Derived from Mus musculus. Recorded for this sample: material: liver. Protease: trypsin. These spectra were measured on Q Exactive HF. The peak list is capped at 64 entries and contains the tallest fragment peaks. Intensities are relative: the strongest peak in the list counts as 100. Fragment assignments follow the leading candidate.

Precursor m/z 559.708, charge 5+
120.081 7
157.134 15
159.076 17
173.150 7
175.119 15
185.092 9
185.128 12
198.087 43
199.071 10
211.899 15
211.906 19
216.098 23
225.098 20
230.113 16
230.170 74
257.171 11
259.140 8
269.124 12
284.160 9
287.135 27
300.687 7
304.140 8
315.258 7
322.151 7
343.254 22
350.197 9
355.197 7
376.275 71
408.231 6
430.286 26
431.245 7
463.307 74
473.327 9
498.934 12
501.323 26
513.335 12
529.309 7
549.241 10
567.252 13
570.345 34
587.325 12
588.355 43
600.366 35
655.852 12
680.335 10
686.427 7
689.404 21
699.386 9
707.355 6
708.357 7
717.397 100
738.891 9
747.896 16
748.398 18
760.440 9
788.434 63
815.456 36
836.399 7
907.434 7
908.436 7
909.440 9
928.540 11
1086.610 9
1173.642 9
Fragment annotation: 717.397 b5; 230.170 tag ion; 463.307 y2; 376.275 y1; 788.434 b6; 198.087 internal-SQ-H2O; 588.355 b4; 815.456 y5; 600.366 y3; 570.345 b4-H2O; 287.135 internal-GSAA; 501.323 b3; 430.286 b2; 216.098 internal-SQ; 343.254 b1; 689.404 a5; 225.098 internal-SH; 748.398 y12++ isotope; 159.076 internal-SA; 230.113 internal-SAA; 747.896 y12++; 157.134 internal-AL-CO; 567.252 internal-PSHSSA; 587.325 y9++; 655.852 y10++; 185.128 internal-AL; 498.934 y12+++; 928.540 y6; 185.092 internal-PS; 699.386 b5-H2O; 473.327 a3; 1086.610 y8; 1173.642 y9; 760.440 a6; 738.891 y12-H2O++; 304.140 internal-PSH-H2O; 315.258 a1; 322.151 internal-PSH; 300.687 y3++; 408.231 y5++
Suggested sequence: (tmt)-LSASEALGSAALPSHSSAISQHSK(tmt)
Confidence in the match: high
PTMs: a TMT 6/10/11-plex tag on the N-terminus and a TMT 6/10/11-plex tag on K24 | Elemental formula: C114[13C]8H202N32[15N]2O40 | Calculated monoisotopic mass: 2793.5027 Da | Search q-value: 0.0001 | Protein: Alpha-ketoglutarate dehydrogenase component 4 (Kgd4, Q9CQX8) | Location: 33-56